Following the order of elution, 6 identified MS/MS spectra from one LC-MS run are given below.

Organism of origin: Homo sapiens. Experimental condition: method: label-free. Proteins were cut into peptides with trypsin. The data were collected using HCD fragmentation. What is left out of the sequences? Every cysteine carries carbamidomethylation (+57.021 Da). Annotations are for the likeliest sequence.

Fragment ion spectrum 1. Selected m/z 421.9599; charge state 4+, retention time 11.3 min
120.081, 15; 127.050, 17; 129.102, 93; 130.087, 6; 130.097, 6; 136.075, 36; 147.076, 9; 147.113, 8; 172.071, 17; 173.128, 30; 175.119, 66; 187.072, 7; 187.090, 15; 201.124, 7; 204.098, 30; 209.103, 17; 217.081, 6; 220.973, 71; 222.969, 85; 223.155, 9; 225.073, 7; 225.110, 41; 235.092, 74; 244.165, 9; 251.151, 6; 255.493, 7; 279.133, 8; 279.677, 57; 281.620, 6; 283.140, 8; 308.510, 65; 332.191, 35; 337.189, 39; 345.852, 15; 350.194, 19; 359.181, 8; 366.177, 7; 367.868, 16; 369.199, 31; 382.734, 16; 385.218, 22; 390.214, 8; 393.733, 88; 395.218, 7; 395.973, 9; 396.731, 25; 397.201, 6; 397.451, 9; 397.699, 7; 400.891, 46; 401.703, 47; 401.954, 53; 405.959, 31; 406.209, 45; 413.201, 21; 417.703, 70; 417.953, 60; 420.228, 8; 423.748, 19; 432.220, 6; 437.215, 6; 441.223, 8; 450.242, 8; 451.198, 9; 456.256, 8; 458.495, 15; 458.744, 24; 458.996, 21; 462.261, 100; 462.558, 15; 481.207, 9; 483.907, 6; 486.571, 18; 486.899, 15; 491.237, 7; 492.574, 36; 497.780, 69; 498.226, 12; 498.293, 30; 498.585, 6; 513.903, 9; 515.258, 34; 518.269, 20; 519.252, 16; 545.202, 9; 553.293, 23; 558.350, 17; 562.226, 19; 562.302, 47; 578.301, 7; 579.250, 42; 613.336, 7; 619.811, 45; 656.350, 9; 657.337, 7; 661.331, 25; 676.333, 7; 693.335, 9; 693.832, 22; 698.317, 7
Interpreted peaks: y1 (175.119), y4++ (279.677), b5++ (281.620), b3-NH3 (283.140), y7+++ (308.510), y8+++ (332.191), y5++ (337.189), internal HID (366.177), y6-NH3++ (385.218), y6++ (393.733), p-CH4SO++++ (405.959), p-CH4SO++++ 13C (406.209), p-NH3++++ (417.703), p-NH3++++ 13C (417.953), internal AHID (437.215), y7++ (462.261), y11+++ (462.558), y8++ (497.780), b5-NH3 (545.202), y9-H2O++ (553.293), y4 (558.350), b5 (562.226), y9++ (562.302), y10++ (619.811), y5-NH3 (656.350), y11-CH4SO++ (661.331), y11++ (693.335)
Assignment: KGNM[+15.9949]DEAHIDQVRR
Match confidence: 0.99
Calculated monoisotopic mass: 1683.8111 Da; Intensity explained: 41%; Cleavages seen: 9 of 13; Protein: Lysine-rich nucleolar protein 1 (KNOP1, Q1ED39); Protein's organism: Homo sapiens; Observed mass: 1683.810 Da

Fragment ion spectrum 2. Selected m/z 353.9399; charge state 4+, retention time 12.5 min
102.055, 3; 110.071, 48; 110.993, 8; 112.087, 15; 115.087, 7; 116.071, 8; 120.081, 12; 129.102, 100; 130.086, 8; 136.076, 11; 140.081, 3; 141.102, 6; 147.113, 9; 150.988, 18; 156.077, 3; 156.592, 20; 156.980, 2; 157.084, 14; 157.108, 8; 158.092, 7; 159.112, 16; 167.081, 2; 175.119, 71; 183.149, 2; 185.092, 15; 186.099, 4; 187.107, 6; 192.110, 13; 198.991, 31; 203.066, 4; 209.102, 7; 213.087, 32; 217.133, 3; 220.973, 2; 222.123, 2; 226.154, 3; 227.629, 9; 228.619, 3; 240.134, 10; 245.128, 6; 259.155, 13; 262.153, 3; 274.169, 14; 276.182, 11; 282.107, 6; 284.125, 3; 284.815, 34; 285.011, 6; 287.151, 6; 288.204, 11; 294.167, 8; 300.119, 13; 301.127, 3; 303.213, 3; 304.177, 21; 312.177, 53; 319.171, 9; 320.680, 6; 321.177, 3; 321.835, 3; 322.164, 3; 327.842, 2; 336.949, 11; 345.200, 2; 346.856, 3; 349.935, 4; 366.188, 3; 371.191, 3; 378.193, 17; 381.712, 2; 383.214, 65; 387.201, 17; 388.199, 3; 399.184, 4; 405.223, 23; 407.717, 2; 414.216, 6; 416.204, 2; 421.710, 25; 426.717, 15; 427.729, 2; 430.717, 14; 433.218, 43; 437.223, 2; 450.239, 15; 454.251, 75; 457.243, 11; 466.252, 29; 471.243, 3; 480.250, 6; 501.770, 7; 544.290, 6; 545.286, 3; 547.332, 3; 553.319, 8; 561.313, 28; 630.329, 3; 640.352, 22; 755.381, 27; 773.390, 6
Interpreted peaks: immonium E (102.055), immonium H (110.071), immonium R-NH3 (112.087), immonium F (120.081), y2++ (156.592), y1-H2O (157.108), y1-NH3 (158.092), internal SV-CO (159.112), y1 (175.119), internal PD-CO (185.092), internal SV (187.107), y3++ (192.110), internal DS (203.066), internal AH (209.102), internal PD (213.087), internal KP (226.154), y4++ (227.629), a2 (276.182), internal PDS-H2O (282.107), y8+++ (284.815), b2-NH3 (287.151), y2-H2O (294.167), internal PDS (300.119), b2 (304.177), y2 (312.177), y6++ (320.680), b5-NH3++ (321.177), y3-NH3 (366.188), y7++ (378.193), y3 (383.214), b6++ (387.201), internal PDSV (399.184), a3 (405.223), b7-H2O++ (421.710), y8++ (426.717), b7++ (430.717), b3 (433.218), y4-NH3 (437.223), y4 (454.251), b8-H2O++ (471.243), b8++ (480.250), b4-NH3 (544.290), y5 (553.319), b4 (561.313), y6 (640.352), y7 (755.381), b6 (773.390)
Assignment: RFEKPDSVAAHR
Match confidence: 0.99
Calculated monoisotopic mass: 1411.7320 Da; Intensity explained: 66%; Cleavages seen: 10 of 11; Protein: Zinc finger protein 692 (ZNF692, Q9BU19); Protein's organism: Homo sapiens; Observed mass: 1411.730 Da

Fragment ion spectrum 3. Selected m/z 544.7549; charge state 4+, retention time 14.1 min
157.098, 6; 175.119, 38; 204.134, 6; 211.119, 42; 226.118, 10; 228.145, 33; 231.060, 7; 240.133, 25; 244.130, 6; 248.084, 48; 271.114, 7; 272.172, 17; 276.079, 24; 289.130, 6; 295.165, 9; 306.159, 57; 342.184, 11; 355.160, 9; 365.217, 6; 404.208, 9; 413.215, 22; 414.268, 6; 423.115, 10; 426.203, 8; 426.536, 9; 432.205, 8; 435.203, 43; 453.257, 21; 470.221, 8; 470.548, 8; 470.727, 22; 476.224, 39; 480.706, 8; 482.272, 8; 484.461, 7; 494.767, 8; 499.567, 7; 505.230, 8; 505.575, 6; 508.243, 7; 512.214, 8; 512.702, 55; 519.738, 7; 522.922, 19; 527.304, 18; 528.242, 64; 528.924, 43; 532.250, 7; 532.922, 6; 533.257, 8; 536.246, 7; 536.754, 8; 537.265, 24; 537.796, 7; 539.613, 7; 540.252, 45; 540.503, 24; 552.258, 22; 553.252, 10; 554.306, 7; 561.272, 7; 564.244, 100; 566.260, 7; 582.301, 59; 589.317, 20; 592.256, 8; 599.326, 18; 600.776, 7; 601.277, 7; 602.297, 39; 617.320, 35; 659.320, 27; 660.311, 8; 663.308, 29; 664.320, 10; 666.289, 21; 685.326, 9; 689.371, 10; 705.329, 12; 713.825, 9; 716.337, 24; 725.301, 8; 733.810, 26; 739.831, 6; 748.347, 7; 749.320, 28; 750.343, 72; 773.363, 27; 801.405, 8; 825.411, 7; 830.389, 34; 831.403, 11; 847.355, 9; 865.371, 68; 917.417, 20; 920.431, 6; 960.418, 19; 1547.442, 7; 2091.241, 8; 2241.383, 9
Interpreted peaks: y1 (175.119), b2-NH3 (211.119), internal PQ (226.118), b2 (228.145), internal DD (231.060), internal KD (244.130), y2-NH3 (289.130), y2 (306.159), internal PQE (355.160), b7-H2O++ (404.208), b7++ (413.215), y3 (435.203), b4 (453.257), b8++ (470.727), b12+++ (476.224), b13+++ (505.230), b9++ (528.242), p-H2O++++ (540.252), p-NH3++++ (540.503), y9-H2O++ (552.258), a5 (554.306), y9++ (561.272), y4 (564.244), b5 (582.301), y5 (663.308), b12++ (713.825), y12-NH3++ (725.301), y12++ (733.810), b13-H2O++ (748.347), y6 (750.343), b7 (825.411), y7-H2O (847.355), y7 (865.371)
Assignment: ARPQEKDDDQKDSVEEMR
Match confidence: 0.99
Calculated monoisotopic mass: 2174.9862 Da; Intensity explained: 50%; Cleavages seen: 14 of 17; Protein: Probable ATP-dependent RNA helicase DHX37 (DHX37, Q8IY37); Protein's organism: Homo sapiens; Observed mass: 2174.990 Da

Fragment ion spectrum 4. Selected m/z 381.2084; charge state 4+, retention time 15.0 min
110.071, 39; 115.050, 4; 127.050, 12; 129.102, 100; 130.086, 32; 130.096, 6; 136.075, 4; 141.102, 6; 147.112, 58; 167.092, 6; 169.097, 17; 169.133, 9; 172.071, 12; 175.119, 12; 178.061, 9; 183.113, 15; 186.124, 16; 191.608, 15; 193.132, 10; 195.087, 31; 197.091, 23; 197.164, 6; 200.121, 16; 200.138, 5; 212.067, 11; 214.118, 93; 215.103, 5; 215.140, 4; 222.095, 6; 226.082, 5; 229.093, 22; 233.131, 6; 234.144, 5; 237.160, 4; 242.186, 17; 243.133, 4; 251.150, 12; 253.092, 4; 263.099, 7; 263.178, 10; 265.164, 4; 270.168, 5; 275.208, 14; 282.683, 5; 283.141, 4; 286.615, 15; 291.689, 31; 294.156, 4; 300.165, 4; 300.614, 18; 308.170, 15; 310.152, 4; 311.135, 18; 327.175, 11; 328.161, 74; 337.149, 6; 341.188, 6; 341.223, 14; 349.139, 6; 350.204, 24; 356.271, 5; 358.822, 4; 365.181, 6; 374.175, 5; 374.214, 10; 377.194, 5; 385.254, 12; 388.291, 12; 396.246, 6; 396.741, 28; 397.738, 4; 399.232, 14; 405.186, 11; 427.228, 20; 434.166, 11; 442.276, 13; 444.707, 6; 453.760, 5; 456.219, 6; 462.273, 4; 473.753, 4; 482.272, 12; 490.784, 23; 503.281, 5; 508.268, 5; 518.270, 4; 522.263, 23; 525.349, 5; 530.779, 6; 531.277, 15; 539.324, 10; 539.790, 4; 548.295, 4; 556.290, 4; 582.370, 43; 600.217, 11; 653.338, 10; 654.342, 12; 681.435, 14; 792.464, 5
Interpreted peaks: immonium H (110.071), y1-H2O (129.102), y1-NH3 (130.086), y1 (147.112), internal GH-CO (167.092), internal GN (172.071), a2 (186.124), internal GH (195.087), b2-NH3 (197.091), b2 (214.118), internal VN[+0.9840] (215.103), internal NN (229.093), internal LK (242.186), internal HL (251.150), y4++ (263.178), y2 (275.208), y5++ (291.689), internal VGH (294.156), a3 (300.165), internal GHL (308.170), b3-H2O (310.152), b3-NH3 (311.135), b3 (328.161), y6++ (341.223), y3 (388.291), y7-NH3++ (396.741), a4 (399.232), b4 (427.228), y8-NH3++ (453.760), y8++ (462.273), y9-NH3++ (482.272), y9++ (490.784), y4 (525.349), y10++ (548.295), y5 (582.370), y6 (681.435), y7-NH3 (792.464)
Assignment: VNNVN[+0.9840]GNQVGHLKK
Match confidence: 0.98
Calculated monoisotopic mass: 1520.8059 Da; Intensity explained: 62%; Cleavages seen: 11 of 13; Protein: Helicase-like transcription factor (HLTF, Q14527); Protein's organism: Homo sapiens; Observed mass: 1520.804 Da

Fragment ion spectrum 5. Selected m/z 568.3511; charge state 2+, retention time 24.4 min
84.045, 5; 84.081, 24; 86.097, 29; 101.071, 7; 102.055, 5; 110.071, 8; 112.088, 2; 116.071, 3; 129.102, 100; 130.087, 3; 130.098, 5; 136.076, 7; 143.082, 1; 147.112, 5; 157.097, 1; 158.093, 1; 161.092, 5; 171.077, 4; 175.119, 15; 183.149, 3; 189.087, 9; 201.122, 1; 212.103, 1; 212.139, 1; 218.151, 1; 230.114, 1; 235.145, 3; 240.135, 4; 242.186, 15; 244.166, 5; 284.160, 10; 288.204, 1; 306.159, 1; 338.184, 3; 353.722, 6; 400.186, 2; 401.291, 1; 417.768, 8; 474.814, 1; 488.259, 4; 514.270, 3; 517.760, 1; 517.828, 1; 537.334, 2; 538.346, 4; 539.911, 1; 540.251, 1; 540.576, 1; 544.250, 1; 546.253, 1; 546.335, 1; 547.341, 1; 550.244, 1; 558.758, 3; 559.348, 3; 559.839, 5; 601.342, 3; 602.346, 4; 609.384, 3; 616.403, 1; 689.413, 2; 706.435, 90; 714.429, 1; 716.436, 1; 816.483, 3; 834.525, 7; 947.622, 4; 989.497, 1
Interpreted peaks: immonium K-NH3 (84.081), immonium L/I (86.097), immonium H (110.071), immonium R-NH3 (112.088), y1-NH3 (158.093), a2 (161.092), b2-H2O (171.077), y1 (175.119), b2 (189.087), internal SL (201.122), internal LK (242.186), b3-H2O (284.160), y2 (288.204), internal PAH (306.159), y6++ (353.722), y3 (401.291), y7++ (417.768), y9++ (517.828), y4 (538.346), p-H2O++ (559.348), p-NH3++ (559.839), y5 (609.384), y6-NH3 (689.413), y6 (706.435), y7 (834.525), y8 (947.622)
Assignment: TSLKPAHLLR
Match confidence: 0.99
Calculated monoisotopic mass: 1134.6873 Da; Intensity explained: 56%; Cleavages seen: 9 of 9; Protein: Zinc finger protein 444 (ZNF444, Q8N0Y2); Protein's organism: Homo sapiens; Observed mass: 1134.688 Da

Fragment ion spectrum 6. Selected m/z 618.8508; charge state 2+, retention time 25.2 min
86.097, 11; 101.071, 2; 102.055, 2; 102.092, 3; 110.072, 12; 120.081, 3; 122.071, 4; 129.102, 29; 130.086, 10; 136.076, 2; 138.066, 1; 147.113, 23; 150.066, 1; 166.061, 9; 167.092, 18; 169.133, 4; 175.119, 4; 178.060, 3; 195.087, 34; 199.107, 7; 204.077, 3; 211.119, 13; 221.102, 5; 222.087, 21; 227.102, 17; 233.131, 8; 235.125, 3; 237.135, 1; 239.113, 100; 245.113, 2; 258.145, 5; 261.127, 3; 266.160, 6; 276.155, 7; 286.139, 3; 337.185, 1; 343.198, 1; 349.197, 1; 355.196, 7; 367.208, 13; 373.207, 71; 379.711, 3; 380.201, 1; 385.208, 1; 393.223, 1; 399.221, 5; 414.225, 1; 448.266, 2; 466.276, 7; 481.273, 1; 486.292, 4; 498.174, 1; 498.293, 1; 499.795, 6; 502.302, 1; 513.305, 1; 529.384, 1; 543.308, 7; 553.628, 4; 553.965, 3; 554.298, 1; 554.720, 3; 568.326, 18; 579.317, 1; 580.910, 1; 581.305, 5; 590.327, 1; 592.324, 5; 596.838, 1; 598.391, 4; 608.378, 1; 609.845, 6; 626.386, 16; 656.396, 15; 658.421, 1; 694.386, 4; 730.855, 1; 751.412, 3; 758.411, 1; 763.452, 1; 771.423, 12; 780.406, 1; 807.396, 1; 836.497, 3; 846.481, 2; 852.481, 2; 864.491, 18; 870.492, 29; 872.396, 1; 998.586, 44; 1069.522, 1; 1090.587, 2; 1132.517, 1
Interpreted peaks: immonium L/I (86.097), immonium E (102.055), immonium H (110.072), y1-H2O (129.102), y1-NH3 (130.086), y1 (147.113), internal PE-CO (199.107), a2 (211.119), b2-H2O (221.102), internal PE (227.102), b2 (239.113), y2-H2O (258.145), internal HK (266.160), y2 (276.155), internal DLG (286.139), internal KVD (343.198), b3-H2O (349.197), y3-H2O (355.196), b3 (367.208), y3 (373.207), internal VDLG (385.208), internal DLGL (399.221), b4-H2O (448.266), b4 (466.276), b9++ (481.273), y4 (486.292), y9++ (499.795), y5 (543.308), y10++ (568.326), b5 (581.305), p-H2O++ (609.845), y6 (656.396), b6 (694.386), b7 (751.412), y7 (771.423), a8 (836.497), b8-H2O (846.481), y8-H2O (852.481), b8 (864.491), y8 (870.492), y9 (998.586), b10 (1090.587)
Assignment: THKVDLGLPEK
Match confidence: 0.99
Calculated monoisotopic mass: 1235.6874 Da; Intensity explained: 73%; Cleavages seen: 10 of 10; Protein: Lysine-rich nucleolar protein 1 (KNOP1, Q1ED39); Protein's organism: Homo sapiens; Observed mass: 1235.687 Da